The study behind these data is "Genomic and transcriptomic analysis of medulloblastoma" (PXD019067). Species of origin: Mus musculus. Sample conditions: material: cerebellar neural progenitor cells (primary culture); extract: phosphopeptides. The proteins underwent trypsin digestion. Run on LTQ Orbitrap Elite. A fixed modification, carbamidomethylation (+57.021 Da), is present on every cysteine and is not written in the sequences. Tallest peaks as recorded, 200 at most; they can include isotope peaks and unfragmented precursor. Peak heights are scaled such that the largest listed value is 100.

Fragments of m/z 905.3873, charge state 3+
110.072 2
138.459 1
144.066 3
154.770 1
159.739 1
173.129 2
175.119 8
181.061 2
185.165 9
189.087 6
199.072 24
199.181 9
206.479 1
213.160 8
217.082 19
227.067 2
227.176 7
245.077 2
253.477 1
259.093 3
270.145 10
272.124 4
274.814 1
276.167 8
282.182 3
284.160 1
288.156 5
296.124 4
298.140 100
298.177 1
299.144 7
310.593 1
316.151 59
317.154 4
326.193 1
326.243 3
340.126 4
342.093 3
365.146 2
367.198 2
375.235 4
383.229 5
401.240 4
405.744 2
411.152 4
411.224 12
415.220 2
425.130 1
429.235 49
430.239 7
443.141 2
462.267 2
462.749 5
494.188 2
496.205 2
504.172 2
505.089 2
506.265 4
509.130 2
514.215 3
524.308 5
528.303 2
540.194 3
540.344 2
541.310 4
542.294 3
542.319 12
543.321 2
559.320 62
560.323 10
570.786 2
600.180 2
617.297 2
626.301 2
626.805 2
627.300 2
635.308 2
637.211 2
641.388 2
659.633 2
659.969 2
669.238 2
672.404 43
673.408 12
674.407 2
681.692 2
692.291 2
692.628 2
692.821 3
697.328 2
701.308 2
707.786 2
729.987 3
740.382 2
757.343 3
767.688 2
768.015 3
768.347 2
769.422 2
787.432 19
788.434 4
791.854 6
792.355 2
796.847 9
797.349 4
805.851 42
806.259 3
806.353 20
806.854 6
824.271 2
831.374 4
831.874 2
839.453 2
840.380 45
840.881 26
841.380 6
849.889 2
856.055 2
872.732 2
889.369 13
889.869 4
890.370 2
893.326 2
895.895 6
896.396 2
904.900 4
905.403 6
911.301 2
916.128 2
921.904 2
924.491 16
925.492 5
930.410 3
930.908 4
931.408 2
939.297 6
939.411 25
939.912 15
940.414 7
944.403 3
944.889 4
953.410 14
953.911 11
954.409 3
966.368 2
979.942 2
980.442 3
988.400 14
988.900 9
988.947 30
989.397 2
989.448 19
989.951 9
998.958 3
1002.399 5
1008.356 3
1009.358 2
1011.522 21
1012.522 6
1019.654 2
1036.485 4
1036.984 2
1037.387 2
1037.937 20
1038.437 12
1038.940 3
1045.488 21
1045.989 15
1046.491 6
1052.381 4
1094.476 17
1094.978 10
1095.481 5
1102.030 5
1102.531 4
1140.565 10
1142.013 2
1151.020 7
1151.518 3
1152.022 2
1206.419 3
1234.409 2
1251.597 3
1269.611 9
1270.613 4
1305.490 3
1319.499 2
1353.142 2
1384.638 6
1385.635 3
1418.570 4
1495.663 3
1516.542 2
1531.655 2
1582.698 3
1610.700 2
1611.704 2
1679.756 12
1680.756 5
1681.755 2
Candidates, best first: {"DTVIIVS[+79.9663]EPS[+79.9663]EDEESHDLPSVTR": "99%"}
Formula: C107H174N28O50P2 | Monoisotopic mass: 2713.1409 Da | Intensity explained: 65% | Protein match: SWI/SNF-related matrix-associated actin-dependent regulator of chromatin subfamily A containing DEAD/H box 1 (Smarcad1, Q04692) | Location: 118-140 | Species: Mus musculus | Neutral mass: 2713.140 Da
Fragment ions: 110.072 -> Imm-H, 175.119 -> y1, 185.165 -> internal VI-CO, 189.087 -> a2, 199.072 -> b2-H2O, 199.181 -> internal II-CO, 213.160 -> internal VI, 217.082 -> b2, 227.067 -> internal ED-H2O, 227.176 -> internal II, 245.077 -> internal ED, 259.093 -> internal EE, 276.167 -> y2, 284.160 -> internal PSV, 288.156 -> a3, 298.140 -> b3-H2O, 298.177 -> internal LPS, 299.144 -> b3-H2O M+1, 316.151 -> b3, 317.154 -> b3 M+1, 326.243 -> internal VII, 340.126 -> internal SHD, 375.235 -> y3, 401.240 -> a4, 411.224 -> b4-H2O, 429.235 -> b4, 430.239 -> b4 M+1, 462.267 -> y4, 462.749 -> y8++, 506.265 -> y9++, 509.130 -> internal PS[+79.9663]ED, 524.308 -> b5-H2O, 541.310 -> y5-H2O, 542.294 -> y5-NH3, 542.319 -> b5, 543.321 -> b5 M+1, 559.320 -> y5, 560.323 -> y5 M+1, 570.786 -> y10++, 626.301 -> y11-H2O++, 626.805 -> y11-H2O++ M+1, 635.308 -> y11++, 641.388 -> b6, 672.404 -> y6, 673.408 -> y6 M+1, 674.407 -> y6 M+2, 692.821 -> y12++, 757.343 -> y13++, 769.422 -> y7-H2O, 787.432 -> y7, 788.434 -> y7 M+1, 791.854 -> y14-H3PO4++, 792.355 -> y14-H3PO4++ M+1, 839.453 -> b8-H3PO4, 840.380 -> y15-H3PO4++, 840.881 -> y15-H3PO4++ M+1, 841.380 -> y15-H3PO4++ M+2, 872.732 -> prec-H3PO4+++, 889.369 -> y15++, 889.869 -> y15++ M+1, 890.370 -> y15++ M+2, 924.491 -> y8, 925.492 -> y8 M+1, 944.889 -> y16-H2O++, 988.400 -> y17-H3PO4++, 988.900 -> y17-H3PO4++ M+1, 989.397 -> y17-H3PO4++ M+2, 1011.522 -> y9, 1012.522 -> y9 M+1, 1037.387 -> y17++, 1037.937 -> y18-H3PO4++, 1038.437 -> y18-H3PO4++ M+1, 1038.940 -> y18-H3PO4++ M+2, 1094.476 -> y19-H3PO4++, 1094.978 -> y19-H3PO4++ M+1, 1095.481 -> y19-H3PO4++ M+2, 1140.565 -> y10, 1151.020 -> y20-H3PO4++, 1151.518 -> y20-H3PO4++ M+1, 1152.022 -> y20-H3PO4++ M+2, 1251.597 -> y11-H2O, 1269.611 -> y11, 1270.613 -> y11 M+1, 1384.638 -> y12, 1385.635 -> y12 M+1, 1495.663 -> y13-H2O, 1582.698 -> y14-H3PO4, 1679.756 -> y15-H3PO4, 1680.756 -> y15-H3PO4 M+1, 1681.755 -> y15-H3PO4 M+2